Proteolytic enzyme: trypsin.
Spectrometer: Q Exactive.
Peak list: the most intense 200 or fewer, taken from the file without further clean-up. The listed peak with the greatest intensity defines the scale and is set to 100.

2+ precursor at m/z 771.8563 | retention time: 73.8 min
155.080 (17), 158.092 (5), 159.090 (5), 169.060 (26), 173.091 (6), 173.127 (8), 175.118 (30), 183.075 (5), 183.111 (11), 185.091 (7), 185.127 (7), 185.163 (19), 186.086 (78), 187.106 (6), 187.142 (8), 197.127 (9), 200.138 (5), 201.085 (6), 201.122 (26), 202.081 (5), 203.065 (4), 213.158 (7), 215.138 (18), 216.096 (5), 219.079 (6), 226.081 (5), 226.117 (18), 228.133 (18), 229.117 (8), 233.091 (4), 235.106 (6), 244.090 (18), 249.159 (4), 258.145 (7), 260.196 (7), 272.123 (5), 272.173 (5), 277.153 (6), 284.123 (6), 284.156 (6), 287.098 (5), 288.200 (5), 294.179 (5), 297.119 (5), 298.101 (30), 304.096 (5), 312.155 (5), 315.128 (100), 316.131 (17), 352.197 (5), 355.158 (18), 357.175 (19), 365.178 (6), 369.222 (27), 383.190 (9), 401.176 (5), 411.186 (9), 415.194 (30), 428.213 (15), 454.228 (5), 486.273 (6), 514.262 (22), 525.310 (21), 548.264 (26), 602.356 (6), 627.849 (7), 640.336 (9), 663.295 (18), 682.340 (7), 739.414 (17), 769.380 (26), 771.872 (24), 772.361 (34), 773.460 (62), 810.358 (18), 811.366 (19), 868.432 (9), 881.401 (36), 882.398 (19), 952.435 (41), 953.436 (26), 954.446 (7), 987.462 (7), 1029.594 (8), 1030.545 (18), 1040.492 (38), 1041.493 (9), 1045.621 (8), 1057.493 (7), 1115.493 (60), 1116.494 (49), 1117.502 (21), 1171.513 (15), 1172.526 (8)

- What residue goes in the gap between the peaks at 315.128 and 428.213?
  The interval measures 113.085 and matches leucine or isoleucine (L/I), residue mass 113.084.

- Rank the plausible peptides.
  * ANEIYAAFDSNAEK (0.99)

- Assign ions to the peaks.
  548.26 y5
663.30 y6
810.36 y7
881.40 y8
952.44 y9
1115.49 y10
186.09 b2
315.13 b3
428.21 b4
258.15 y2-H2O
169.06 b2-NH3
297.12 b3-H2O
298.10 b3-NH3
411.19 b4-NH3
158.09 a2
357.18 int. NEI
316.13 b3 isotope
811.37 y7 isotope
882.40 y8 isotope
953.44 y9 isotope
954.45 y9 2nd isotope
1116.49 y10 isotope
1117.50 y10 2nd isotope